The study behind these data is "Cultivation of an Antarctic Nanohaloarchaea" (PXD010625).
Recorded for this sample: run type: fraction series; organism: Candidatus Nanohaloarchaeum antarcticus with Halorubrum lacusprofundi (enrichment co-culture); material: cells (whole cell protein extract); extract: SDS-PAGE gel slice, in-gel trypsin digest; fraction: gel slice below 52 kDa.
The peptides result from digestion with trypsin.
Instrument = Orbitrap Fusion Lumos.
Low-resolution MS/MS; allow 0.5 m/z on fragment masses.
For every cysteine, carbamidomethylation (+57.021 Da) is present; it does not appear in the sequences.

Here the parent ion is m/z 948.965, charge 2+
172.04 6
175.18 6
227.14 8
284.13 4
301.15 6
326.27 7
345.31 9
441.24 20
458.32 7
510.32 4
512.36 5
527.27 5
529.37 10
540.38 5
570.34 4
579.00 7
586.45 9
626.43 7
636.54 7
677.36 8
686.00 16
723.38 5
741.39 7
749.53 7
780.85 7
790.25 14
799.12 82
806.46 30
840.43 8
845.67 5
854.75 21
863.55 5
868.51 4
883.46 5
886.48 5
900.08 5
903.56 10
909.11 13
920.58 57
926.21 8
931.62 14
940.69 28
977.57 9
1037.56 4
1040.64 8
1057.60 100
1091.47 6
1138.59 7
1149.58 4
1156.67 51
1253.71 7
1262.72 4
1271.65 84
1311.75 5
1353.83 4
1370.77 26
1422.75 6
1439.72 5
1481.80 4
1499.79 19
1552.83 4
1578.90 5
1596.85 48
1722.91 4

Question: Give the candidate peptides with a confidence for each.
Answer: GNEPEVDVHNGYQIAVR (0.99)

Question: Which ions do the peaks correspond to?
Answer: 172.04 is b2, 175.18 is y1, 284.13 is b3-NH3, 301.15 is b3, 345.31 is y3, 441.24 is y4-NH3, 458.32 is y4, 510.32 is b5-NH3, 527.27 is b5, 529.37 is y9++, 579.00 is y10++, 586.45 is y5, 626.43 is b6, 636.54 is y11++, 686.00 is y12++, 723.38 is b7-H2O, 741.39 is b7, 749.53 is y6, 790.25 is y14-H2O++, 799.12 is y14++, 806.46 is y7, 840.43 is b8, 854.75 is y15-H2O++, 863.55 is y15++, 903.56 is y8-NH3, 920.58 is y8, 977.57 is b9, 1040.64 is y9-NH3, 1057.60 is y9, 1091.47 is b10, 1138.59 is y10-H2O, 1156.67 is y10, 1253.71 is y11-H2O, 1271.65 is y11, 1311.75 is b12, 1353.83 is y12-NH3, 1370.77 is y12, 1422.75 is b13-NH3, 1439.72 is b13, 1481.80 is y13-H2O, 1499.79 is y13, 1552.83 is b14, 1578.90 is y14-H2O, 1596.85 is y14, 1722.91 is b16

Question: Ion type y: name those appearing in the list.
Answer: y1, y3, y4, y5, y6, y7, y8, y9, y10, y11, y12, y13, y14 and y15.

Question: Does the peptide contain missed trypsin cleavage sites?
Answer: It has none.

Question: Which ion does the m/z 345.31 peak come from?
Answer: mz=345.31; ion=y3; description=the last 3 residues (AVR), charge 1+

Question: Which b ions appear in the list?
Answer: b2, b3, b5, b6, b7, b8, b9, b10, b12, b13, b14 and b16.